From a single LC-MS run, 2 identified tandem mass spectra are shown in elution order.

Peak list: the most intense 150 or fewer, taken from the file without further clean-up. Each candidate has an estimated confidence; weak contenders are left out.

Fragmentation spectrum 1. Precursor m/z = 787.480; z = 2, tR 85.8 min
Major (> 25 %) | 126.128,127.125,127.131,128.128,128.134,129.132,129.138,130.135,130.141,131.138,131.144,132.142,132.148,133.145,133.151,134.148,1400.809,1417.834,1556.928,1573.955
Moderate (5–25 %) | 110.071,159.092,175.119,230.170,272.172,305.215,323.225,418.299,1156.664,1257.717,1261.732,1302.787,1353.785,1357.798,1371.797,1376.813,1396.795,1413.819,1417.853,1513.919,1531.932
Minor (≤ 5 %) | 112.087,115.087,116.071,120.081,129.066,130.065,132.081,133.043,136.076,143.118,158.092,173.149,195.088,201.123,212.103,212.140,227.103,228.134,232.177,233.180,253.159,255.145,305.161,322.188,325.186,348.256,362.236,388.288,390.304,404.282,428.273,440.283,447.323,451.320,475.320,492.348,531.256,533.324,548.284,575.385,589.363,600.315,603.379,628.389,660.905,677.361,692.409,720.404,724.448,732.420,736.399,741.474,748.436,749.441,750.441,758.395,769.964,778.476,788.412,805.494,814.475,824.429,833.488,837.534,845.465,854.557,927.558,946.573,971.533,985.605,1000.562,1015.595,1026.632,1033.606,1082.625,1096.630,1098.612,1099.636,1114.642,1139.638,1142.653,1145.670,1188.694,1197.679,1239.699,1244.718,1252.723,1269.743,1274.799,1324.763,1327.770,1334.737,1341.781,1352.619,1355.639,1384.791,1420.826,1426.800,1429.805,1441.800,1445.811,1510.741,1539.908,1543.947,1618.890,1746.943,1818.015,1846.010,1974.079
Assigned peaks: precursor+ 1573.955, tag reporter 130.135, tag reporter 127.125, tag reporter 131.144, tag reporter 128.134, tag reporter 133.145, tag reporter 133.151, tag reporter 129.132, tag reporter 130.141, tag reporter 126.128, tag reporter 132.142, tag reporter 132.148, tag reporter 131.138, tag reporter 128.128, tag reporter 134.148, tag reporter 127.131, tag reporter 129.138, b1+ 418.299, whole tag 305.215, y1+ 175.119, y2+ 272.172, y10+ 1156.664, b9+ 1302.787, b4+ 720.404, y10-NH3+ 1139.638, b5+ 833.488, b2+ 475.320, a1+ 390.304, precursor-H2O++ 778.476, b3+ 589.363, b6+ 946.573, y7+ 854.557, y5+ 628.389, b7+ 1033.606, y6+ 741.474, y6-H2O++ 362.236, y1-NH3+ 158.092, y8+ 985.605, a4+ 692.409, y2-NH3+ 255.145, y9+ 1099.636, Imm-R-NH3 112.087, y6-NH3+ 724.448, a5+ 805.494, a9+ 1274.799, a2+ 447.323, y3+ 428.273, y7-NH3+ 837.534, b7-H2O+ 1015.595
Interpretation: [TMTpro]-LGNMILSLRPR, probability 90%

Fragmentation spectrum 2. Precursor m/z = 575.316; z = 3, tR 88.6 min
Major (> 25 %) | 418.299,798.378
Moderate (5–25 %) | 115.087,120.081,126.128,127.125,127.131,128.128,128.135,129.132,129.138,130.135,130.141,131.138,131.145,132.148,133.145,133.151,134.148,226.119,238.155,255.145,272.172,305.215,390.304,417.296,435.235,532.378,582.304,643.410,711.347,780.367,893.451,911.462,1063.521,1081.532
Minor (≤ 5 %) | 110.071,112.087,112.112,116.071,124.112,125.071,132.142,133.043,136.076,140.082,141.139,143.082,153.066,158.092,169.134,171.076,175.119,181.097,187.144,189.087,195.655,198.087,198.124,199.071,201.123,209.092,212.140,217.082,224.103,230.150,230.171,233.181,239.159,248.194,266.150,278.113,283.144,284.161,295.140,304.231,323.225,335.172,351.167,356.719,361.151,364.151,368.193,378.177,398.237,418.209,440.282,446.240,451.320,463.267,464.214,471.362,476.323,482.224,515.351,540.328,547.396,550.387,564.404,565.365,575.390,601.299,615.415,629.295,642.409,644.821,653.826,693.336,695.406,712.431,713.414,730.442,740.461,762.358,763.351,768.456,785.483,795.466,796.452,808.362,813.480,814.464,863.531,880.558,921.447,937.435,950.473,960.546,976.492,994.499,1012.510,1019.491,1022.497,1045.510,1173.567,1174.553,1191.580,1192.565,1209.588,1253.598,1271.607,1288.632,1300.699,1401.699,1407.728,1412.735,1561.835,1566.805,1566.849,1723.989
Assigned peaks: b1+ 418.299, y6+ 798.378, y9-H2O+ 1063.521, y4+ 582.304, a1+ 390.304, y2-NH3+ 255.145, y5+ 711.347, whole tag 305.215, y2+ 272.172, b3+ 643.410, y6-H2O+ 780.367, y7-H2O+ 893.451, y9+ 1081.532, PQ internal 226.119, tag reporter 130.135, tag reporter 127.125, tag reporter 132.148, y7+ 911.462, tag reporter 128.128, tag reporter 133.145, tag reporter 129.138, tag reporter 129.132, tag reporter 127.131, tag reporter 131.138, tag reporter 126.128, tag reporter 128.135, Imm-F 120.081, y3+ 435.235, tag reporter 130.141, tag reporter 133.151, tag reporter 134.148, tag reporter 131.145, y8-H2O+ 994.499, tag reporter 132.142, y5-H2O+ 693.336, y1+ 175.119, PQS[Dehydrated] internal 295.140, Imm-Y 136.076, b2+ 515.351, y3-NH3+ 418.209, y11-H2O+ 1288.632, y10-NH3+ 1192.565, b5-NH3+ 796.452, b4+ 712.431, y10+ 1209.588, SEF internal 364.151, SE internal 217.082, a3+ 615.415, PQ-CO internal 198.124, y10-H2O+ 1191.580, S[Dehydrated]TL-H2O internal 266.150, b5+ 813.480, S[Dehydrated]T internal 171.076, a5+ 785.483, SE-CO internal 189.087, y8+ 1012.510, y1-NH3+ 158.092, S[Dehydrated]T-H2O internal 153.066, y4-NH3++ 283.144, Imm-R-NH3 112.087, S[Dehydrated]TL internal 284.161, S[Dehydrated]T-CO internal 143.082, b4-NH3+ 695.406, SE-H2O internal 199.071, LS internal 201.123, b5-H2O+ 795.466, QS[Dehydrated] internal 198.087, y11-H2O++ 644.821, y11++ 653.826
Interpretation: [TMTpro]-IPQS[Dehydrated]TLSEFYPR, probability 85%; alternatively other, probability 15%

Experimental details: The sample derives from Rattus norvegicus. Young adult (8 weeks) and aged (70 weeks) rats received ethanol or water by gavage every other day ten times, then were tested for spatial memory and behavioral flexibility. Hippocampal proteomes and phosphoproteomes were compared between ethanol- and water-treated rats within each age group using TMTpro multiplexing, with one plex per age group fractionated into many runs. Conditions of this sample: material: hippocampus; time: young adult (8 weeks old at start); tmt mix: ethanol gavage and water gavage rats; fraction: 7. Peptides were generated by digestion with trypsin. The instrument used was Q Exactive HF.